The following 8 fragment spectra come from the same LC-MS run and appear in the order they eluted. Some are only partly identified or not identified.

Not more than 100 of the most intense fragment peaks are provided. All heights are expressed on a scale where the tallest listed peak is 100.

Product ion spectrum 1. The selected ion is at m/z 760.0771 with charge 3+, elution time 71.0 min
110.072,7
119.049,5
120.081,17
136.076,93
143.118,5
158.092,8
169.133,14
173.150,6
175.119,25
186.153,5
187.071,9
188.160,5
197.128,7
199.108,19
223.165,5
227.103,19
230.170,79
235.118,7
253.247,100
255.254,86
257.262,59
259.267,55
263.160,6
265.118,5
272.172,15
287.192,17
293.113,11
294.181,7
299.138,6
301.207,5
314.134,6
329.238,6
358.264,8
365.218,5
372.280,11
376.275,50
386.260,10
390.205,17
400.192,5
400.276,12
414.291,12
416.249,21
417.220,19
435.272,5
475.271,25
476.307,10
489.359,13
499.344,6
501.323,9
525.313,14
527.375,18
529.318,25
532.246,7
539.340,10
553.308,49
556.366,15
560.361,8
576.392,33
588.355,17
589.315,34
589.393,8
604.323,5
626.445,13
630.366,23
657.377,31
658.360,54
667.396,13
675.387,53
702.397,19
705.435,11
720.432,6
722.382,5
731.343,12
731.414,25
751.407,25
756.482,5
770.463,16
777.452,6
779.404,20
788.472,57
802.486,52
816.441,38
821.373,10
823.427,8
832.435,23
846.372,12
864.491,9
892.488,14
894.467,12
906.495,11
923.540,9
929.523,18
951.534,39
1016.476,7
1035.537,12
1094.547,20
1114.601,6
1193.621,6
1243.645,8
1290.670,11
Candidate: (+229.16)-STGISLYYEMTPESLK(+229.16) at M+1 99%
Bond coverage: 12 of 15
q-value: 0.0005
From protein: Pre-tRNA nuclear export protein (KIW84_061329, A0A9D4W256)
Protein's organism: Pisum sativum
Matched peaks:
136.08,immonium Y
230.17,tag ion
788.47,b6
675.39,b5
802.49,y5
376.28,y1
951.53,b7
576.39,y3
657.38,b5-18
475.27,b3
588.36,b4
770.46,b6-18
489.36,y2
705.44,y4
923.54,a7
560.36,a4
358.26,y1-18
1243.65,b9
314.13,PES internal
1114.60,b8

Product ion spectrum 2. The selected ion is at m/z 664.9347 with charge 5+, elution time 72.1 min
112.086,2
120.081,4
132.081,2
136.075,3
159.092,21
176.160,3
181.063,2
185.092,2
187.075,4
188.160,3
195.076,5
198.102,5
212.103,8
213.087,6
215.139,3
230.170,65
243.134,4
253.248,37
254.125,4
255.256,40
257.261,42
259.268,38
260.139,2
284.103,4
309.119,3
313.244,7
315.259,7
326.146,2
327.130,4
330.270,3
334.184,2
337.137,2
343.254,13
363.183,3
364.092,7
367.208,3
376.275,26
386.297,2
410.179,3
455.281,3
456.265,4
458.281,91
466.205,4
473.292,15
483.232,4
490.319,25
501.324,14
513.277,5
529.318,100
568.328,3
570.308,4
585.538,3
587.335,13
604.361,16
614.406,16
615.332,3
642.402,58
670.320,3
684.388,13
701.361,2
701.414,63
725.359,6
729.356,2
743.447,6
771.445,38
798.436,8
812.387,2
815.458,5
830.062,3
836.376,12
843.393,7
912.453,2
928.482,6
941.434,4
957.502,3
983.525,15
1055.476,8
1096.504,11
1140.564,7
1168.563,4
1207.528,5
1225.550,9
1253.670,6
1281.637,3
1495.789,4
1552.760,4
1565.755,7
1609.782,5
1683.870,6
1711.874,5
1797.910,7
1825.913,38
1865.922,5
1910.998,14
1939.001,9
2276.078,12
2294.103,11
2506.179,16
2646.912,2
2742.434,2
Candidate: (+229.16)-LDALEPDNRIESEGGLIETWNPNNK(+229.16) with a calcium ion in place of two protons (+37.947 Da) (unlocalised) 90%
Matched peaks:
529.32,b3
458.28,b2
230.17,tag ion
701.41,y4
642.40,b4
1825.91,b15
771.45,b5
376.28,y1
490.32,y2
159.09,immonium W
604.36,y3
614.41,a4
2506.18,b20
473.29,y2-17
983.53,b7
501.32,a3
1911.00,a16
587.34,y3-17
684.39,y4-17
343.25,b1
1939.00,b16
212.10,NP internal
798.44,y5-17
315.26,a1
1797.91,a15
1253.67,b9
743.45,a5
725.36,PDNRIE internal
213.09,PD internal
1683.87,a13
1711.87,b13
815.46,y5
1609.78,y12
513.28,NRIE internal
1552.76,y11
243.13,LE internal
1495.79,b11
327.13,PDN internal
483.23,PDNR internal
215.14,LE-28 internal
185.09,PD-28 internal
326.15,NPN internal
112.09,immonium R-17

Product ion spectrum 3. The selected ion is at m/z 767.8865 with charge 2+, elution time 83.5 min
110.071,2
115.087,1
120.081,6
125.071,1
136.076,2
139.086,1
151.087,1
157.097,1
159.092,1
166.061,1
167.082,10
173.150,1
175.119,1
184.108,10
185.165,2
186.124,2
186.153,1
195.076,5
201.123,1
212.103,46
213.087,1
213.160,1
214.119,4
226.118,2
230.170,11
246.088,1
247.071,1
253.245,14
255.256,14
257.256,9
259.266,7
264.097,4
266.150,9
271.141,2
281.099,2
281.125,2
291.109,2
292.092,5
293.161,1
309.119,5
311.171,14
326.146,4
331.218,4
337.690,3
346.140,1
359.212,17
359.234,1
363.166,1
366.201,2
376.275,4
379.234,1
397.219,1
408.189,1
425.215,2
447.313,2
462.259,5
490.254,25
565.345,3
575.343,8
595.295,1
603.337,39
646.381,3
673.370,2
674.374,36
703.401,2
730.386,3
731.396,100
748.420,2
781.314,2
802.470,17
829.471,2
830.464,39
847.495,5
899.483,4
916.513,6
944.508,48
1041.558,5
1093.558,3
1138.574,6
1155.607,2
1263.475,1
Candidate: [+229.1629]-EMLAGVNPNVIC[+45.9877] 90%
Matched peaks:
731.40,b5
944.51,b7
212.10,NP internal
830.46,b6
603.34,b3
674.37,b4
490.25,b2
359.21,b1
802.47,a6
311.17,VNP internal
230.17,tag ion
184.11,NP-28 internal
575.34,a3
1138.57,b9-17
916.51,a7
462.26,a2
1041.56,b8
331.22,a1
214.12,VN internal
326.15,NPN internal
646.38,a4
281.10,y2
703.40,a5
185.17,VI-28 internal
271.14,GVN internal
186.12,VN-28 internal
1155.61,b9
425.22,VNPN internal
157.10,GV internal
213.16,VI internal

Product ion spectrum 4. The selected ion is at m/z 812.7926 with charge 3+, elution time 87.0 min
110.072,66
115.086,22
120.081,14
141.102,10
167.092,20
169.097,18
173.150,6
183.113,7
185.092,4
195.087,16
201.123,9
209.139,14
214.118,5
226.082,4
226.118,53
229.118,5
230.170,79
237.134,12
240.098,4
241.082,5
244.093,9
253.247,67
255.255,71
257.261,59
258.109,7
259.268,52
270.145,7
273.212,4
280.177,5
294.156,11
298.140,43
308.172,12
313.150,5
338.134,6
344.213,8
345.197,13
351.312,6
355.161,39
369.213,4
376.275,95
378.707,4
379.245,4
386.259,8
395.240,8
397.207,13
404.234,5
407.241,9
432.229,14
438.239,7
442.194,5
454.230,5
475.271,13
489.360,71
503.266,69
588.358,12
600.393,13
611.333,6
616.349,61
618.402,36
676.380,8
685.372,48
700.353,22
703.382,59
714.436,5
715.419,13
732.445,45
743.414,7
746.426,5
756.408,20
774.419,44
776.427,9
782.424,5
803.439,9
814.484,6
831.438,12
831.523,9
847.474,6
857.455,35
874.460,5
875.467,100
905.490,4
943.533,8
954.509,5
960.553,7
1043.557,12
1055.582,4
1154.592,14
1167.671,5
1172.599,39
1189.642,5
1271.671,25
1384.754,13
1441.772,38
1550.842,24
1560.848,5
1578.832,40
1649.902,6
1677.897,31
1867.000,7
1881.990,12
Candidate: (+229.16)-VEERVNSLTGTSLSNELK(+229.16) at M+2 90%
Bond coverage: 4 of 17
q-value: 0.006
From protein: Mannosyl-oligosaccharide glucosidase (KIW84_071977, A0A9D4ZWK6)
Protein's organism: Pisum sativum
Matched peaks:
376.28,y1
230.17,tag ion
489.36,y2
732.45,y4
618.40,y3
600.39,y3-18
715.42,y4-17
714.44,y4-18

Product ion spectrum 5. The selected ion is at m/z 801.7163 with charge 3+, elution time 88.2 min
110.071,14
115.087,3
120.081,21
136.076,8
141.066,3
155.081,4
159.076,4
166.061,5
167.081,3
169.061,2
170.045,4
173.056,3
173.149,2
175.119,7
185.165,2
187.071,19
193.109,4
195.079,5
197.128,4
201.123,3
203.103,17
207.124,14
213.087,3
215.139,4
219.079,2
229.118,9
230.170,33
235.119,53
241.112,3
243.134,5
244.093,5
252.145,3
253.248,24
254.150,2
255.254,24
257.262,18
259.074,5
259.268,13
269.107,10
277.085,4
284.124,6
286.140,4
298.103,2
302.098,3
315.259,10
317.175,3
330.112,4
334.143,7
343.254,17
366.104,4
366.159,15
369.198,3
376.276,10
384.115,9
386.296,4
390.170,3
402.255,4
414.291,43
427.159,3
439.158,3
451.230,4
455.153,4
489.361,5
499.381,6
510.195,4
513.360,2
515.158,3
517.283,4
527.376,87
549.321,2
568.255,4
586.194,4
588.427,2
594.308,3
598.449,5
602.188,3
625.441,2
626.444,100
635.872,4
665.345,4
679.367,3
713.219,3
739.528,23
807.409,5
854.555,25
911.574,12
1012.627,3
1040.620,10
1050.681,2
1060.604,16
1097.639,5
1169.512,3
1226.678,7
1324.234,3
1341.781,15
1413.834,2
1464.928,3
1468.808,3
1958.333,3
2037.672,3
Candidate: [+229.1629]-IALVIDGEGELEM[+15.9949]AC[+45.9877]PHMPS 90%
From protein: p54 protein (p54, O49927)
Protein's organism: Pisum sativum
Matched peaks:
626.44,b4
527.38,b3
235.12,PH internal
414.29,b2
230.17,tag ion
854.56,b6
739.53,b5
187.07,GE internal
343.25,b1
203.10,y2
366.16,PHM internal
110.07,immonium H
207.12,PH-28 internal
911.57,b7
315.26,a1
269.11,HM internal
1040.62,b8
384.12,C[+45.9877]PH internal
229.12,ID internal
1226.68,b10
334.14,y3
499.38,a3
244.09,GEG internal
243.13,EL internal
598.45,a4
1097.64,b9
259.07,EM[+15.9949]-18 internal
215.14,EL-28 internal
386.30,a2
277.09,EM[+15.9949] internal
286.14,IDG internal
455.15,AC[+45.9877]PH internal
568.26,y5
159.08,GE-28 internal
302.10,DGE internal
173.06,DG internal
515.16,C[+45.9877]PHM internal
201.12,ID-28 internal
1468.81,b12
390.17,LEM[+15.9949] internal
1012.63,a8
241.11,HM-28 internal
169.06,GE-18 internal
219.08,M[+15.9949]A internal

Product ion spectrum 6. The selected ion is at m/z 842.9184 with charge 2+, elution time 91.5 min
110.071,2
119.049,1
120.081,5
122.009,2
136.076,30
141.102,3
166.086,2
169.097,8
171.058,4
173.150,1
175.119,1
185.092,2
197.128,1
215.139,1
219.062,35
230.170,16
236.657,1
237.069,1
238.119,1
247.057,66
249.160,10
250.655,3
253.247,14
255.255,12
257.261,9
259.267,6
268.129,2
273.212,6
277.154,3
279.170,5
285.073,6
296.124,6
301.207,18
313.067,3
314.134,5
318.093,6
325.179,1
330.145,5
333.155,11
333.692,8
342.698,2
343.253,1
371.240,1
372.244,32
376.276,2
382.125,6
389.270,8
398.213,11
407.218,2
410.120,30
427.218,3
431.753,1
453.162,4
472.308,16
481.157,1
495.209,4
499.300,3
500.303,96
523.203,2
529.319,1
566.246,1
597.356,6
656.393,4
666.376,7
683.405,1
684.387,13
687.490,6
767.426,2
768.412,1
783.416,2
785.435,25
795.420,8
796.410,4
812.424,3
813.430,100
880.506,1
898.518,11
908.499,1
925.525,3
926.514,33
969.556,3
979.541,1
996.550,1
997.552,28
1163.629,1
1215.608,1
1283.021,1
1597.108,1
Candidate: [+229.1629]-AAQPSEIAPC[+45.9877]YLF 90%
From protein: NADPH-dependent aldehyde reductase 1 (KIW84_040221, A0A9D4X4R2)
Protein's organism: Pisum sativum
Matched peaks:
813.43,b6
500.30,b3
247.06,PC[+45.9877] internal
219.06,PC[+45.9877]-28 internal
926.51,b7
372.24,b2
136.08,immonium Y
410.12,PC[+45.9877]Y internal
997.55,b8
785.44,a6
301.21,b1
472.31,a3
230.17,tag ion
684.39,b5
898.52,a7
249.16,YL-28 internal
169.10,AP internal
795.42,b6-18
666.38,b5-18
273.21,a1
597.36,b4
285.07,C[+45.9877]Y-28 internal
318.09,APC[+45.9877] internal
296.12,PSE-18 internal
314.13,PSE internal
120.08,immonium F
279.17,y2
796.41,b6-17
656.39,a5
969.56,a8
313.07,C[+45.9877]Y internal
277.15,YL internal
141.10,AP-28 internal
427.22,PSEI internal
166.09,y1
523.20,PC[+45.9877]YL internal
185.09,PS internal
979.54,b8-18
481.16,APC[+45.9877]Y internal
908.50,b7-18

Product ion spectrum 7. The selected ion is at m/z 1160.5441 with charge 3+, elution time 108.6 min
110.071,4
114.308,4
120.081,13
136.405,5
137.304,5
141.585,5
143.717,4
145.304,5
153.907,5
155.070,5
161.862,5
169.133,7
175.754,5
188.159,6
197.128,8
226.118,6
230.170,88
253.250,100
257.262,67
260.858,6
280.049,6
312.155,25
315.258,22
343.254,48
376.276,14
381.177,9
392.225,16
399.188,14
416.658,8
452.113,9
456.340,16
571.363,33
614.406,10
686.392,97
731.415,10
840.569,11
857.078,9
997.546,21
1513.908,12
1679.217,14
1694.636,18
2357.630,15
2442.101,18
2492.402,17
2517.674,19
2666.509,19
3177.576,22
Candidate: [+229.1629]-LLDDPVDSIIFGC[+45.9877]SSC[+45.9877]AEEEERLMEK[+229.1629] at M+1 60%
Matched peaks:
686.39,b4
230.17,tag ion
343.25,b1
571.36,b3
312.16,DPV internal
315.26,a1
997.55,b7
456.34,b2
376.28,y1
399.19,PVDS internal
120.08,immonium F

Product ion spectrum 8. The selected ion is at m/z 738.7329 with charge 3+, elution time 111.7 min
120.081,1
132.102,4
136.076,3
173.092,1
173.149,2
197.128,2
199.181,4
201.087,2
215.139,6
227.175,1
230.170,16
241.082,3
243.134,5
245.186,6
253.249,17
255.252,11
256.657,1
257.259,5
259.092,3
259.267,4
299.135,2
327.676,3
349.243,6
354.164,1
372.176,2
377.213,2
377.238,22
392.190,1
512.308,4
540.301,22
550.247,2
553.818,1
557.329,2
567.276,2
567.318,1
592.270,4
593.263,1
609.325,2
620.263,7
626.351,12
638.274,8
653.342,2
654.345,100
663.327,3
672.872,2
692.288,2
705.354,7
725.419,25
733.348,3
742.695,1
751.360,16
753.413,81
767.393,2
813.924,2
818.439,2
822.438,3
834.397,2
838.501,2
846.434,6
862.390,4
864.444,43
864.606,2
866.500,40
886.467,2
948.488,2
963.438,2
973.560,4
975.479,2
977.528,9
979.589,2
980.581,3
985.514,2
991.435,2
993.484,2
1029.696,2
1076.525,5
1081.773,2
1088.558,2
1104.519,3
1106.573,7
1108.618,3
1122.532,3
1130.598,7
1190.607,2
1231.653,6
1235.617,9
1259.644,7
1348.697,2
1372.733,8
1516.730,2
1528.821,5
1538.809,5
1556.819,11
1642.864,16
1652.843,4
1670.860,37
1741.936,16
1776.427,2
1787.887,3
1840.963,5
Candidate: (+229.16)-FYNVLIEELPSNVAELL, carrying a sodium ion in place of a proton (+21.982 Da) at an undetermined site 90%
From protein: RNA helicase (KIW84_013648, Q8H1A5)
Protein's organism: Pisum sativum
Matched peaks:
654.35,b3
753.41,b4
866.50,b5
1670.86,b12
725.42,a4
540.30,b2
377.24,b1
230.17,tag ion
1642.86,a12
626.35,a3
1556.82,b11
1235.62,y11
1372.73,b9
1259.64,b8
1106.57,y10
349.24,a1
1231.65,a8
245.19,y2
215.14,IE-28 internal
1538.81,b11-18
1840.96,b14
1528.82,a11
243.13,IE internal
1652.84,b12-18
132.10,y1
512.31,a2
136.08,immonium Y
1108.62,b7
979.59,b6
838.50,a5
299.14,PSN internal
1348.70,y12
201.09,AE internal
1088.56,y10-18
173.09,AE-28 internal
120.08,immonium F
227.18,y2-18

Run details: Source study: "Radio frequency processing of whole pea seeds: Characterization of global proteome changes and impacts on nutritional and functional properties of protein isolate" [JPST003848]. The specimen is from Lathyrus oleraceus subsp. oleraceus. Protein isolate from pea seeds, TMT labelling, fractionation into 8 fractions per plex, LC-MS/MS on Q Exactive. Sample conditions: material: seed protein isolate. The protease here was trypsin. The instrument in this experiment was Q Exactive.